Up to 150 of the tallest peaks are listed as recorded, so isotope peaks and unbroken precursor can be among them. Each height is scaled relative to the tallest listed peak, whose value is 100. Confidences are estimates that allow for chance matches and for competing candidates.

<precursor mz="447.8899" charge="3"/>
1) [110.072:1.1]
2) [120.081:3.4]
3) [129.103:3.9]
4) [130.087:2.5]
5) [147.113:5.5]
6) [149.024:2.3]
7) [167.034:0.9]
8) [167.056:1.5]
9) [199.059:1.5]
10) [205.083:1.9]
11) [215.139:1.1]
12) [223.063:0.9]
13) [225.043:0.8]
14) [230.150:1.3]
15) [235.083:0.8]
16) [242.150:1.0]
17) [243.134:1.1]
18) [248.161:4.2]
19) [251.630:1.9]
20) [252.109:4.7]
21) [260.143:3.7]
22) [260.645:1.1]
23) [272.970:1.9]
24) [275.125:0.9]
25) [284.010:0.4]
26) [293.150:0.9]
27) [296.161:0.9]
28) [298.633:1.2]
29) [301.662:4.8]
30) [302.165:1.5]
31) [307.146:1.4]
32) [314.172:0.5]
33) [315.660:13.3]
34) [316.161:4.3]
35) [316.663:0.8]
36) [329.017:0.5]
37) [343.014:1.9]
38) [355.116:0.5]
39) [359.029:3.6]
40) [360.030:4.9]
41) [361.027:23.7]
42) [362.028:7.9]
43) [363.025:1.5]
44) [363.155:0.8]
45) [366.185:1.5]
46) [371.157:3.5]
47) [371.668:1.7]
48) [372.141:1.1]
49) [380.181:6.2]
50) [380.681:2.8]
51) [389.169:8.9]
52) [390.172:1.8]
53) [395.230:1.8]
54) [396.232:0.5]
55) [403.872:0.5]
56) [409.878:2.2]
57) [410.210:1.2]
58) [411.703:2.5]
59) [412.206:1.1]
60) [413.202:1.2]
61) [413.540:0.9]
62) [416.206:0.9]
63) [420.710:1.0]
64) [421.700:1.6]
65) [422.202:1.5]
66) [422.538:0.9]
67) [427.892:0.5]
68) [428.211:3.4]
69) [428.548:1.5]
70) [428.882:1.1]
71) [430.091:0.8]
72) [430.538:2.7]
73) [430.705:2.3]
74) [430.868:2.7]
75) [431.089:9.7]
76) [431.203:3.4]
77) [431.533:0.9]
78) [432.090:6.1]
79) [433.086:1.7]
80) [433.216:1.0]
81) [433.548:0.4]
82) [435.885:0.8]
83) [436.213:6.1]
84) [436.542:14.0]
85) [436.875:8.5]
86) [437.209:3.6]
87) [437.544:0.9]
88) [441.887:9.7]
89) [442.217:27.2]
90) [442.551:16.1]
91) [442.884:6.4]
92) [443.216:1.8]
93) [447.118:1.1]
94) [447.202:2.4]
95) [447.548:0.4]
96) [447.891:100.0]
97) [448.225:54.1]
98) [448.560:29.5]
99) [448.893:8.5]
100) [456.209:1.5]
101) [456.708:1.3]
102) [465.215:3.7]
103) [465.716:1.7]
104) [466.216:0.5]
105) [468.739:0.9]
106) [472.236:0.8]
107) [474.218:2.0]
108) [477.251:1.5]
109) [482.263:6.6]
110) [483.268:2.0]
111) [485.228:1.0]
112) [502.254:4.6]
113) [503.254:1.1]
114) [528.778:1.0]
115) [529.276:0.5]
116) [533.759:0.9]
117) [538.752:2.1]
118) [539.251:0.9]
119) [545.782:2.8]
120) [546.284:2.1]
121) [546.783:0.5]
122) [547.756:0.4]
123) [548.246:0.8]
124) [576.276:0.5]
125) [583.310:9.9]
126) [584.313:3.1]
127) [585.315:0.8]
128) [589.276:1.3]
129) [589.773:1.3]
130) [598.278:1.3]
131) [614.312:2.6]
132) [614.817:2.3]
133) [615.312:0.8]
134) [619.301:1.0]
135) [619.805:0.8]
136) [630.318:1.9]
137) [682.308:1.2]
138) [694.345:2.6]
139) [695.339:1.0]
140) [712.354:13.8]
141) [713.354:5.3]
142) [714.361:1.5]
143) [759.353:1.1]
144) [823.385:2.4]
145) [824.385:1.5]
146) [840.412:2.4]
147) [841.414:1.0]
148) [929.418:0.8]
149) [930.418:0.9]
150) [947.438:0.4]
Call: NHHLQETSFTK, 99%
Modifications: none
Elemental formula: C58H88N18O19
Calculated mass: 1340.6473 Da
Error: +0.4 ppm
Share of listed intensity explained: 72%
Precursor neutral mass: 1340.648 Da
Residues the ladder does not order: none
What each peak is: {"110.072": "H immonium", "120.081": "F immonium", "129.103": "y1-H2O", "130.087": "y1-NH3", "147.113": "y1", "230.150": "y2-H2O", "235.083": "b2-NH3", "242.150": "int LQ", "248.161": "y2", "251.630": "b4 2+", "252.109": "b2", "275.125": "int HH", "307.146": "b5-NH3 2+", "315.660": "b5 2+", "316.161": "b5 2+ M+1", "316.663": "b5 2+ M+2", "371.157": "b3-H2O", "371.668": "b6-NH3 2+", "372.141": "b3-NH3", "380.181": "b6 2+", "380.681": "b6 2+ M+1", "389.169": "b3", "390.172": "b3 M+1", "395.230": "y3", "396.232": "y3 M+1", "409.878": "y10 3+", "410.210": "y10 3+ M+1", "411.703": "y7-H2O 2+", "412.206": "y7-H2O 2+ M+1", "420.710": "y7 2+", "421.700": "b7-H2O 2+", "422.202": "b7-H2O 2+ M+1", "430.705": "b7 2+", "441.887": "parent-H2O 3+", "442.217": "parent-NH3 3+", "442.551": "parent-NH3 3+ M+1", "442.884": "parent-NH3 3+ M+2", "443.216": "parent-NH3 3+ M+3", "447.891": "parent 3+", "448.225": "parent 3+ M+1", "448.560": "parent 3+ M+2", "448.893": "parent 3+ M+3", "465.215": "b8-H2O 2+", "465.716": "b8-H2O 2+ M+1", "466.216": "b8-H2O 2+ M+2", "468.739": "y8-NH3 2+", "474.218": "b8 2+", "477.251": "y8 2+", "482.263": "y4", "483.268": "y4 M+1", "485.228": "b4-NH3", "502.254": "b4", "503.254": "b4 M+1", "538.752": "b9-H2O 2+", "539.251": "b9-H2O 2+ M+1", "545.782": "y9 2+", "546.284": "y9 2+ M+1", "546.783": "y9 2+ M+2", "547.756": "b9 2+", "583.310": "y5", "584.313": "y5 M+1", "585.315": "y5 M+2", "589.276": "b10-H2O 2+", "589.773": "b10-H2O 2+ M+1", "598.278": "b10 2+", "614.312": "y10 2+", "614.817": "y10 2+ M+1", "630.318": "b5", "694.345": "y6-H2O", "712.354": "y6", "713.354": "y6 M+1", "714.361": "y6 M+2", "759.353": "b6", "823.385": "y7-NH3", "824.385": "y7-NH3 M+1", "840.412": "y7", "841.414": "y7 M+1", "929.418": "b8-H2O", "930.418": "b8-NH3", "947.438": "b8"}

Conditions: Source species: Homo sapiens. Ion dissociation was performed by HCD.